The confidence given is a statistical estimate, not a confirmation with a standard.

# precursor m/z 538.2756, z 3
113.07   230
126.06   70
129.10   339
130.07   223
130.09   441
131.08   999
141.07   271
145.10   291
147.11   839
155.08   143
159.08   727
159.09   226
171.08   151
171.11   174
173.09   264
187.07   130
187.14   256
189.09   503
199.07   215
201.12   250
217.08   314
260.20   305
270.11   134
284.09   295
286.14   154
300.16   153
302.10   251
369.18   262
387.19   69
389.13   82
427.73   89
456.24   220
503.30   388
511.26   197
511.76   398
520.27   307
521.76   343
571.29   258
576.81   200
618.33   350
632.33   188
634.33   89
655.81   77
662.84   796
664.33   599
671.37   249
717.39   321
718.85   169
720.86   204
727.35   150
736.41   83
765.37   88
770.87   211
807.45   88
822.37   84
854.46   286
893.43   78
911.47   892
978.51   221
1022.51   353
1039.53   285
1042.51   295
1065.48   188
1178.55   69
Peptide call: ATLGEVGNAEHM(+15.99)LRV - more likely than not, 80%
Neutral mass: 1611.805 Da
Interpreted peaks:
664.33: y(12)^2+
521.76: y(9)^2+
1042.51: y(9)
145.10: a(2)
173.09: b(2)
571.29: y(10)^2+
671.37: y(5)
978.51: y(9)-64
720.86: y(13)^2+
632.33: y(12)-64^2+
155.08: b(2)-18
807.45: y(7)-64
736.41: y(6)-64
655.81: y(12)-17^2+

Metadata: The peptides come from proteins digested with trypsin. The measurements used Q Exactive HF as the mass spectrometer and HCD for fragmentation.